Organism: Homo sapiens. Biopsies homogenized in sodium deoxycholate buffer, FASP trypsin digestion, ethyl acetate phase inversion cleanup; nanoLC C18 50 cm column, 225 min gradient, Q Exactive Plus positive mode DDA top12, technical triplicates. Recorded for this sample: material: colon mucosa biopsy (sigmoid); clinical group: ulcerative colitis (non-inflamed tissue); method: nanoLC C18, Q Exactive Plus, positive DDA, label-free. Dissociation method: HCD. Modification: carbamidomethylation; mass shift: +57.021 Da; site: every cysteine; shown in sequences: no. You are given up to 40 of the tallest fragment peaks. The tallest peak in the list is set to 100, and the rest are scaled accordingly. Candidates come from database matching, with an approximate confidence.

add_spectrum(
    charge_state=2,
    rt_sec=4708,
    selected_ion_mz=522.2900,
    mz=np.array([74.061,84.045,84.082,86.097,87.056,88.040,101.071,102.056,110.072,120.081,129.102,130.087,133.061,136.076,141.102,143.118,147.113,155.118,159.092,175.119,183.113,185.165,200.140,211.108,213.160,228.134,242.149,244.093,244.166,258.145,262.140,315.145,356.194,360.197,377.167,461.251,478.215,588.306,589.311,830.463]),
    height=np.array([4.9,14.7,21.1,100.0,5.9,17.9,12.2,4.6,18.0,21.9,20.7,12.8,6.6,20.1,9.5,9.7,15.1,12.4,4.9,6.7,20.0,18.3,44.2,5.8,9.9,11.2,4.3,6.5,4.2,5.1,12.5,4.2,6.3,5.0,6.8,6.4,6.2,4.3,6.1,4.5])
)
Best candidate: NINIQWQK, 70%
Fragment assignments: 84.05: imm(Q-NH3); 84.08: imm(K-NH3); 86.10: imm(L/I); 87.06: a(1); 101.07: imm(Q); 129.10: y(1)-H2O; 130.09: y(1)-NH3; 147.11: y(1); 159.09: imm(W); 200.14: a(2); 211.11: b(2)-NH3; 228.13: b(2); 242.15: int. IQ; 258.15: y(2)-NH3; 315.15: int. QW; 356.19: int. NIQ; 461.25: y(3); 589.31: y(4)